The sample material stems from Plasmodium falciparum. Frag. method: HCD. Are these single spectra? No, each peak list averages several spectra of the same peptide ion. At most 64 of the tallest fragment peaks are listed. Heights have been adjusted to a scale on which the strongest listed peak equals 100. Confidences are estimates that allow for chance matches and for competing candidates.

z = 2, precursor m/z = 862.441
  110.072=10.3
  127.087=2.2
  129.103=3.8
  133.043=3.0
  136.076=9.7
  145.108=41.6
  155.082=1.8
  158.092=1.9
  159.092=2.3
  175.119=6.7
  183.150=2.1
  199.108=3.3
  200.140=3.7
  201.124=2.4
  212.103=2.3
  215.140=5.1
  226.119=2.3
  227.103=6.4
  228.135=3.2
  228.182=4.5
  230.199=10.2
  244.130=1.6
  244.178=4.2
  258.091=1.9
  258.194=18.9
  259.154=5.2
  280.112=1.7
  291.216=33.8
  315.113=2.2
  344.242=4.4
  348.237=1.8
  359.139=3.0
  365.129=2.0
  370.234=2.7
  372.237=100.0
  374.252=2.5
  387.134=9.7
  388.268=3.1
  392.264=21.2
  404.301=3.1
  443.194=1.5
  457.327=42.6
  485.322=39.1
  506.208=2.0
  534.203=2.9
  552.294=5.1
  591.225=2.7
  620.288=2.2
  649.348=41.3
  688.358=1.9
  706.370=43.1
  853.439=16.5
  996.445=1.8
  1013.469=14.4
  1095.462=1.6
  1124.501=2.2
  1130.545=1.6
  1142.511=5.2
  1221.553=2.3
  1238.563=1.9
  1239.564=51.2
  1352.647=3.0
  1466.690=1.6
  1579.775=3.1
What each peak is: [(291.216, "y1"), (392.264, "y2"), (552.294, "y3"), (649.348, "y4"), (706.370, "y5"), (853.439, "y6"), (1013.469, "y7"), (1142.511, "y8"), (1239.564, "y9"), (620.288, "y9++"), (1352.647, "y10"), (1466.690, "y11"), (258.194, "b1"), (372.237, "b2"), (485.322, "b3"), (374.252, "y2-H2O"), (688.358, "y5-H2O"), (996.445, "y7-NH3"), (1124.501, "y8-H2O"), (1221.553, "y9-H2O"), (230.199, "a1"), (344.242, "a2"), (457.327, "a3"), (127.087, "int. GP-CO"), (155.082, "int. GP"), (199.108, "int. PE-CO"), (200.140, "int. NI-CO"), (227.103, "int. PE"), (228.135, "int. NI"), (258.091, "int. PC(+57.02)"), (315.113, "int. GPC(+57.02)"), (359.139, "int. PC(+57.02)T"), (365.129, "int. C(+57.02)FG"), (387.134, "int. PEC(+57.02)"), (534.203, "int. PEC(+57.02)F"), (591.225, "int. PEC(+57.02)FG"), (133.043, "C(cam) immonium"), (145.108, "cleaved tag")]
Call: (+144.10)-INIPEC(+57.02)FGPC(+57.02)TK(+144.10)
Assignment confidence: 0.99
Modifications: an iTRAQ 4-plex tag on the N-terminus, carbamidomethylation on C6, carbamidomethylation on C10 and an iTRAQ 4-plex tag on K12
Formula: C70[13C]6H122N18[15N]2O21S2
Backbone bonds with an ion: 11 of 11
From protein: High molecular weight rhoptry protein 2 (RhopH2, C0H571)
Protein's organism: Plasmodium falciparum